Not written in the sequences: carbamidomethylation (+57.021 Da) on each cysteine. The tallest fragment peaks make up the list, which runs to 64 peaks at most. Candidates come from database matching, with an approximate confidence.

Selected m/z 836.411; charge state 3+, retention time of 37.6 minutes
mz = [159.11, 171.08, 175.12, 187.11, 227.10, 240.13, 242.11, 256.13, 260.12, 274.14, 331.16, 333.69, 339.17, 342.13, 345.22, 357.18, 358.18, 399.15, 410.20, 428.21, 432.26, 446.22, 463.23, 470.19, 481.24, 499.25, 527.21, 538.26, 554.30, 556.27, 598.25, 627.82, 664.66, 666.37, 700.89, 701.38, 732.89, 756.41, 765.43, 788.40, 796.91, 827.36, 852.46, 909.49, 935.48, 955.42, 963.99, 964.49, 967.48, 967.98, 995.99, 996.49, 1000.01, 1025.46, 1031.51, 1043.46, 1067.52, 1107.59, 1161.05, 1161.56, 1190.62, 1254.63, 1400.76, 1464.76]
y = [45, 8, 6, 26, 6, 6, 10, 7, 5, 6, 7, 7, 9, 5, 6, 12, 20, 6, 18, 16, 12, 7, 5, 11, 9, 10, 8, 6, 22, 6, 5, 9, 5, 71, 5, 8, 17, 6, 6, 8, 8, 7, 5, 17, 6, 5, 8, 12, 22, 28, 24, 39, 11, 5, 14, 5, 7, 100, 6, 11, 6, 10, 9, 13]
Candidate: SVSTAAGPEDQPLM(ox)PTGSVPHSGLR 0.99
Modifications: oxidation on M14; Chemical formula: C105H171N31O38S; Calculated monoisotopic mass: 2506.2122 Da; Intensity explained: 86%; Cleavages seen: 16 of 24; Protein's organism: Homo sapiens
Peaks accounted for: {"y1 +R": 175.12, "y3 +GL": 345.22, "y4 +S": 432.26, "y6 +PH": 666.37, "y6^2": 333.69, "y7 +V": 765.43, "y8 +S": 852.46, "y9 +G": 909.49, "y11 +PT": 1107.59, "y11^2": 554.30, "y12 +M(ox)": 1254.63, "y12^2": 627.82, "y14 +PL": 1464.76, "y14^2": 732.89, "y15^2 +Q": 796.91, "y18^2 +PED": 967.48, "y19^2 +G": 995.99, "y20^2 +A": 1031.51, "y23^2 +STA": 1161.05, "b2 +SV": 187.11, "b3 +S": 274.14, "b5 +TA": 446.22, "b11": 1043.46, "y12-CH4SO": 1190.62, "y14-CH4SO": 1400.76, "y14-CH4SO^2": 700.89, "y15-NH3^2": 788.40, "y18-CH4SO^2": 935.48, "y19-CH4SO^2": 963.99, "b3-H2O": 256.13, "b4-H2O": 357.18, "b5-H2O": 428.21, "b6-H2O": 499.25, "b7-H2O": 556.27, "b11-H2O": 1025.46, "a2": 159.11, "int PE": 227.10, "int STA-H2O": 242.11, "int STA": 260.12, "int STAA": 331.16, "int PED": 342.13, "int PLM(ox)": 358.18, "int GPED": 399.15, "int PEDQ": 470.19, "y14-CH4SO^2 13C": 701.38, "y19-CH4SO^2 13C": 964.49, "y18^2 13C": 967.98, "y19^2 13C": 996.49, "y23^2 13C": 1161.56}

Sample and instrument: Origin (species): Homo sapiens. Proteolysis was carried out with trypsin. The spectra were recorded with HCD fragmentation.